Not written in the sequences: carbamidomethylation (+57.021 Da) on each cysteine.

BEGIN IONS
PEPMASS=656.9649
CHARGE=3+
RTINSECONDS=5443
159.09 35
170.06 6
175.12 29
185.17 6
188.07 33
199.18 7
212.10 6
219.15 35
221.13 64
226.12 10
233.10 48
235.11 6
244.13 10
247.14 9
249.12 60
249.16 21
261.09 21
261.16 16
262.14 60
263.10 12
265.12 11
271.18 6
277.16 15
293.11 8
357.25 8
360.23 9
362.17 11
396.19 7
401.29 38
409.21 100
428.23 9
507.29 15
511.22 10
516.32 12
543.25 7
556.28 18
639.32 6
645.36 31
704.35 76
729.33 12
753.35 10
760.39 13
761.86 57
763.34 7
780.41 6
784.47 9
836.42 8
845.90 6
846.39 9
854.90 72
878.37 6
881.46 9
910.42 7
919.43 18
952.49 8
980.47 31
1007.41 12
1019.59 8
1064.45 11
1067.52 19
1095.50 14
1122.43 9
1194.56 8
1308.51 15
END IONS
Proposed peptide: MEWN(deam)GRVDGYDEDILR [very high, 99%]
Precursor error: +2.3 ppm | Bond coverage: 12 of 15 | Protein match: Formimidoylglutamase (hutG, Q8RFN0) | Residues: 1-16 | Neutral mass: 1967.873 Da | Stretches of unproven order: G5-R6, G9-Y10
Fragment annotation: y1 (175.12), y3 (401.29), y4 (516.32), y5 (645.36), y6 (760.39), y8 (980.47), y9 (1095.50), y10 (1194.56), y12²⁺ (704.35), y13²⁺ (761.86), y14²⁺ (854.90), y15²⁺ (919.43), b2 (261.09), y2-NH3 (271.18), y13-NH3²⁺ (753.35), y14-H2O²⁺ (845.90), y14-NH3²⁺ (846.39), y15-H2O²⁺ (910.42), a2 (233.10), N(deam)GRV internal (428.23), immonium W (159.09)

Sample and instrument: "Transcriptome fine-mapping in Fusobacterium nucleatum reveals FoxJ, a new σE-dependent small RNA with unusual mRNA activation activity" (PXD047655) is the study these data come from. Sampled organism(s): Fusobacterium nucleatum subsp. nucleatum ATCC 23726. Conditions of this sample: strain: ATCC 23726; material: cells; genome: NZ_CP028109.1. Digestion was done with trypsin. The peptide ions were fragmented by HCD; the mass spectrometer was Orbitrap Fusion.